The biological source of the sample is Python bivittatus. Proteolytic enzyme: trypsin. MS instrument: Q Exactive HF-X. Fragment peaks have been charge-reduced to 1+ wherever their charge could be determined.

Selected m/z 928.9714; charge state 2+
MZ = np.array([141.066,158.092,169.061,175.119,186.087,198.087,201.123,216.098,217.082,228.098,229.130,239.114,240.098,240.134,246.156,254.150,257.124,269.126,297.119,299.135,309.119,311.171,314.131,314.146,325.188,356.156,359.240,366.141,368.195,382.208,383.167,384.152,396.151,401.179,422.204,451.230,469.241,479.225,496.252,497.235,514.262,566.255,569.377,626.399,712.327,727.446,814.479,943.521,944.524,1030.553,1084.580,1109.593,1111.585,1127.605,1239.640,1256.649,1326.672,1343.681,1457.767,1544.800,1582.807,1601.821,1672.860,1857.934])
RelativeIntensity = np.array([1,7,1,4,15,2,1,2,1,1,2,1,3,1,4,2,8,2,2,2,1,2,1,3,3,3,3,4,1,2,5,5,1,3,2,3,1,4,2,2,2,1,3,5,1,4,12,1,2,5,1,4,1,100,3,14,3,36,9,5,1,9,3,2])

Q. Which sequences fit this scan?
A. NAAGSLSEPSESTGPIIAR (0.99)

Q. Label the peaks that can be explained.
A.
a2	158.092
b2-NH3	169.061
y1	175.119
b2	186.087
internal AGS-H2O	198.087
internal SL	201.123
internal AGS	216.098
internal SE	217.082
a3	229.130
b3-H2O	239.114
b3-NH3	240.098
y2	246.156
b3	257.124
b4-NH3	297.119
b4	314.146
y3	359.240
b5-H2O	383.167
b5-NH3	384.152
b5	401.179
b6-H2O	496.252
b6-NH3	497.235
b6	514.262
y5	569.377
y6	626.399
b8-H2O	712.327
y7	727.446
y8	814.479
y9	943.521
y9 M+1	944.524
y10	1030.553
y11-H2O	1109.593
y11	1127.605
y12	1256.649
y13	1343.681
y16-H2O	1582.807

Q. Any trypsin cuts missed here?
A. The peptide contains none.

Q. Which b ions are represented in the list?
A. b2, b3, b4, b5 and b6.